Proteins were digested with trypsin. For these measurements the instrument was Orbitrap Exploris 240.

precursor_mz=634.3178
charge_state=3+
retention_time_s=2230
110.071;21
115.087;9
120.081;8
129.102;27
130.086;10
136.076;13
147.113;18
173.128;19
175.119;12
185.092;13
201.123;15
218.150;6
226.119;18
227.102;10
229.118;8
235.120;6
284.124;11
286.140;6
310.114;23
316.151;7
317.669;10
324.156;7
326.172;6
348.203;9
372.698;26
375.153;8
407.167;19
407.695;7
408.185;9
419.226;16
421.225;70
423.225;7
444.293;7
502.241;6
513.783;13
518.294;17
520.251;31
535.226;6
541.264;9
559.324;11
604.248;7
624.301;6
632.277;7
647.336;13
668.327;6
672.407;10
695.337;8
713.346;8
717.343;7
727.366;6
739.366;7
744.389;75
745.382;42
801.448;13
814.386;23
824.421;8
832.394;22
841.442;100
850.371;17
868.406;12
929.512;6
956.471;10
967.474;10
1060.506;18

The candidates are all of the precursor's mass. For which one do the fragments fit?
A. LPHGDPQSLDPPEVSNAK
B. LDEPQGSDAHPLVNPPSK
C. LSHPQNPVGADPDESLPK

A. Number of matched b and y ions: 14 for A, 2 for B and 2 for C.

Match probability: 99%
Explained peaks:
147.113,y1
218.150,y2
419.226,y4
518.294,y5
647.336,y6
744.389,y7
372.698,y7 2+
841.442,y8
421.225,y8 2+
956.471,y9
348.203,b3
520.251,b5
832.394,b8
1060.506,b10
129.102,y1-H2O
130.086,y1-NH3
201.123,y2-NH3
824.421,y8-NH3
502.241,b5-H2O
814.386,b8-H2O
407.695,b8-H2O 2+
408.185,b8-NH3 2+
226.119,int PQ
227.102,int PE
229.118,int LD
235.120,int PH
310.114,int HGD
316.151,int SLD
324.156,int PPE
326.172,int LDP
407.167,int PHGD
423.225,int LDPP
541.264,int PQSLD
624.301,int PPEVSN
632.277,int PHGDPQ
110.071,H immonium